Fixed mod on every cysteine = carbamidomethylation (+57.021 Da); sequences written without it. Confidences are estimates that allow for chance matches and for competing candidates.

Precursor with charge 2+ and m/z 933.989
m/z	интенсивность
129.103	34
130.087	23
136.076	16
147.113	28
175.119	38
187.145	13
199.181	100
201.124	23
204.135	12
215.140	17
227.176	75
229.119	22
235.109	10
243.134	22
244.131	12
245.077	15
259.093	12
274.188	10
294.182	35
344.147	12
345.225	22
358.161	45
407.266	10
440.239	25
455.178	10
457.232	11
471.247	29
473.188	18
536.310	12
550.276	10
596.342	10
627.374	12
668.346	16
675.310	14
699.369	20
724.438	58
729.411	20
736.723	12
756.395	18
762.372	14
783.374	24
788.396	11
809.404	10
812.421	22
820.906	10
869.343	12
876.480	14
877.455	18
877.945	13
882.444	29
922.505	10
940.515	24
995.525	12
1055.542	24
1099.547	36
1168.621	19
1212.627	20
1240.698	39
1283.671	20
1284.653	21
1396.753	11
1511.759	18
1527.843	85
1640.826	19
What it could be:
1. ILEDLDLDKFEELFK, probability 0.99
Calculated monoisotopic mass: 1865.9662 Da
Share of listed intensity explained: 46%
Bonds covered: 12 of 14
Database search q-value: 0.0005
Protein: Formin-like protein 3 (FMNL3, Q8IVF7)
Taxon: Homo sapiens
Peak identities:
129.103 y1-H2O
130.087 y1-NH3
147.113 y1
199.181 a2
227.176 b2
294.182 y2
344.147 int(DLD)
358.161 int(LED)
407.266 y3
457.232 int(DLDL)
471.247 b4
473.188 int(EDLD)
536.310 y4
699.369 b6
756.395 y12 2+
812.421 y6
820.906 y13 2+
877.455 y14 2+
922.505 y7-H2O
940.515 y7
1055.542 b9
1168.621 y9
1283.671 y10
1396.753 y11
1511.759 y12
1640.826 y13

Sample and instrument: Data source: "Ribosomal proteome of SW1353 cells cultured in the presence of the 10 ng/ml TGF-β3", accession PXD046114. The biological material was derived from Homo sapiens. Experimental condition: strain: SW1353; material: isolated ribosomes (cytoplasmic fraction); treatment: TGF-beta3; dose: 10 ng/ml; time: 3 days; medium: DMEM high glucose with 10% fetal calf serum; extract: sucrose cushion ribosome pellet. Proteolysis was carried out with trypsin. Data acquired on Q Exactive HF.